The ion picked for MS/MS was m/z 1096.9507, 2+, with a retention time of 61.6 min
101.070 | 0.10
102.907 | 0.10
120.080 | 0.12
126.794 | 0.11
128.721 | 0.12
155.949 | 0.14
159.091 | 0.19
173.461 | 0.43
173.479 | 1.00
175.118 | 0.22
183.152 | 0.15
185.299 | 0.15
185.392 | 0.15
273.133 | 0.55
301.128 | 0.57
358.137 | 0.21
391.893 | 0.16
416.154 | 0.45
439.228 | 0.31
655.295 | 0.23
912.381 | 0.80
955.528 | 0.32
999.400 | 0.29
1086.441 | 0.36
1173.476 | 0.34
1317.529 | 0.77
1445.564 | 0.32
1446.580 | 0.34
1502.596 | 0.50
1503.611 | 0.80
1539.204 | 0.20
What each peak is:
175.118  y1
439.228  y3
655.295  y5
912.381  y7
1086.441  y9
1173.476  y10
1317.529  y12
1502.596  y15
301.128  b2
416.154  b3
273.133  a2
120.080  imm(F)
159.091  imm(W)
1503.611  y15 iso1
ID: NWDAGFGGAGSSSSPC(cam)SETYR (99%)
Modified residues: carbamidomethylation on C16
Theoretical neutral mass: 2191.8865 Da
Precursor error: +0.2 ppm
Bonds covered: 10 of 20
Protein: Carboxypeptidase A1 (ROHU_007429, A0A498NX28)
Organism: Labeo rohita
Measured neutral mass: 2191.887 Da
Order not shown by the fragments: N1-W2, A4-F6, G7-A9, G10-S11, P15-C16, S17-E18, T19-Y20

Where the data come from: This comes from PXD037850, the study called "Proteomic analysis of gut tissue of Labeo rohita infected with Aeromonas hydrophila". The specimen is from Labeo rohita. Experimental condition: material: intestine tissue; treatment: vehicle (PBS injection); time: 48 hours post infection. The protein sample was treated with trypsin for digestion. The instrument was Orbitrap Fusion, and the fragmentation method was HCD.